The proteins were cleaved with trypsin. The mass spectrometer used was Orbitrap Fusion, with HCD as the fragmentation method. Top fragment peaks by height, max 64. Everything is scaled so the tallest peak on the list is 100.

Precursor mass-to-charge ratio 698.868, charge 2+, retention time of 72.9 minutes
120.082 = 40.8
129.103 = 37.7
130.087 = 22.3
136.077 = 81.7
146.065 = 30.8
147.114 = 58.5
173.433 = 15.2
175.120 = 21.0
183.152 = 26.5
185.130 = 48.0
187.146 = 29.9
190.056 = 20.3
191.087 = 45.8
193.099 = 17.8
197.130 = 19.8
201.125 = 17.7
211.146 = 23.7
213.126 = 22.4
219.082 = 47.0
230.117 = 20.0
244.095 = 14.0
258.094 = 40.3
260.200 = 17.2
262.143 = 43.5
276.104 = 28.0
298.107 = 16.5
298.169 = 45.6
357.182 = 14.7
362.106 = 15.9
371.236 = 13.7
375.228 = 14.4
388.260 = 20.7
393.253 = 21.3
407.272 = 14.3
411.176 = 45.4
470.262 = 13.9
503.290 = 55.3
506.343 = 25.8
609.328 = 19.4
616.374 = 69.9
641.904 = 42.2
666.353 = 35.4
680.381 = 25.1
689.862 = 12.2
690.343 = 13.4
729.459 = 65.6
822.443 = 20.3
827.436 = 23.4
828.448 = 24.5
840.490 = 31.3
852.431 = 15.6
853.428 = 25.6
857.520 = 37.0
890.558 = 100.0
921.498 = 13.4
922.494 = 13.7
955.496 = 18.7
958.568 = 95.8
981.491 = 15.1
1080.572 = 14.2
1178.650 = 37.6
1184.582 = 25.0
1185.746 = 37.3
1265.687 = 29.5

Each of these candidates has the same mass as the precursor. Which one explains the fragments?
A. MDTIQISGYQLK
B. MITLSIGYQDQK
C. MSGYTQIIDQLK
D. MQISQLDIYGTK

C

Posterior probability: 0.99
Marked peaks:
y1-18 129.103
y1-17 130.087
imm(Y) 136.077
y1 147.114
a2 191.087
b2 219.082
internal TQ 230.117
internal DQ 244.095
b3-18 258.094
y2 260.200
b3 276.104
internal IDQ 357.182
y3-17 371.236
y3 388.260
y4 503.290
y5 616.374
p-18(2+) 689.862
y6 729.459
y7-17 840.490
y7 857.520
y8 958.568
y10 1178.650
y11 1265.687
Looks chimeric with: LPPVVPLPPPTLR, charge 2, m/z 698.45; its peaks: y1 175.120, b2 211.146, b4 407.272, b5 506.343, y8 890.558, y11 1185.746